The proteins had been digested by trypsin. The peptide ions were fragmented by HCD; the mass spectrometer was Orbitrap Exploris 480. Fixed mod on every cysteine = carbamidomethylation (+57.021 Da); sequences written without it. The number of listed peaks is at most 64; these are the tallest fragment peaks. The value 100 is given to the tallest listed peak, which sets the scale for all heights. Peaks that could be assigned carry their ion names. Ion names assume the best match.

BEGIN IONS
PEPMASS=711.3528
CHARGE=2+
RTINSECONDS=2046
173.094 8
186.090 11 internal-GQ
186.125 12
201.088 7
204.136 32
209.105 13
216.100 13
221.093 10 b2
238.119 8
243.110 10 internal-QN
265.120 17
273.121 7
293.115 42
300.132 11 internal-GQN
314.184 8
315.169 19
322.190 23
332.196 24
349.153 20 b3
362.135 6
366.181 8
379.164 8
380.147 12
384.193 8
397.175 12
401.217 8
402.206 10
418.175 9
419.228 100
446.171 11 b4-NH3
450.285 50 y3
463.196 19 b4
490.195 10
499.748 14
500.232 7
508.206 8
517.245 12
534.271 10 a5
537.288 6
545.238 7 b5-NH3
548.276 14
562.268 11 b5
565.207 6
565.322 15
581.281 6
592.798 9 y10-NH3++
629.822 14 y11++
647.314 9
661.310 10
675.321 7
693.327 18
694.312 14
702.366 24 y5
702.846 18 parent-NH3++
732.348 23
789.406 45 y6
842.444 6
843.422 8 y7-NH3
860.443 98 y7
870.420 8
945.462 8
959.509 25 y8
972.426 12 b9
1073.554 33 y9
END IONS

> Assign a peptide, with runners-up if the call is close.
YGQNVASHDFRK
How sure: secure

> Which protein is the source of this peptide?
Egg-specific protein (693022, Q17219), residues 454 to 465.

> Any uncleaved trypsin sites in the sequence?
1, C-terminal to R11.